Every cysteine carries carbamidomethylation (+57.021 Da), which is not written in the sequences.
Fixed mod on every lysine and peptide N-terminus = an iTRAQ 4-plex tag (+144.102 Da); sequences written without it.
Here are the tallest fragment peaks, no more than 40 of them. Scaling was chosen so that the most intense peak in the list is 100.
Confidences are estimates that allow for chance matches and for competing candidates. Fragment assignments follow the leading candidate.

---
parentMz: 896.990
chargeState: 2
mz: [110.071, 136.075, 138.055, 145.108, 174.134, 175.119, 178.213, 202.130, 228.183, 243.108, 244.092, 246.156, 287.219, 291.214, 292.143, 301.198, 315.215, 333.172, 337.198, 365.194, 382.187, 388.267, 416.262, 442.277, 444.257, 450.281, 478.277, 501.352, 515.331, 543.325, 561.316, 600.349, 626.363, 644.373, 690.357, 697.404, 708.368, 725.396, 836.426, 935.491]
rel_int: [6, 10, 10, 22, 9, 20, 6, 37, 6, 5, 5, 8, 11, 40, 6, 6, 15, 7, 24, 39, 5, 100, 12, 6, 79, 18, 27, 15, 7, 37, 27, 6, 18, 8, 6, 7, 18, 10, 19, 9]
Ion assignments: 136.075 is immonium Y; 145.108 is cleaved tag; 174.134 is a1; 202.130 is b1; 243.108 is int. NQ; 244.092 is int. QD; 291.214 is y1; 337.198 is a2; 365.194 is b2; 388.267 is y2; 450.281 is a3; 478.277 is b3; 501.352 is y3; 561.316 is b4-H2O; 690.357 is b5-H2O; 708.368 is b5; 836.426 is b6; 935.491 is b7
Proposed sequence: GYLTEQVNQDLPK
Match confidence: very high
Molecular formula: C74[13C]6H129N19[15N]2O25 | Calculated monoisotopic mass: 1791.9610 Da | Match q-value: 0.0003 | Organism: Mus musculus | Order not shown by the fragments: T4-E5, N8-D10

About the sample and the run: Origin (species): Mus musculus. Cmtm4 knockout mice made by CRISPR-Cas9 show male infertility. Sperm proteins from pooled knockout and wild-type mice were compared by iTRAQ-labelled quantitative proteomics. Sample details: material: sperm; itraq mix: Cmtm4 knockout and wild type. Digestion protease: trypsin. Acquired on Q Exactive.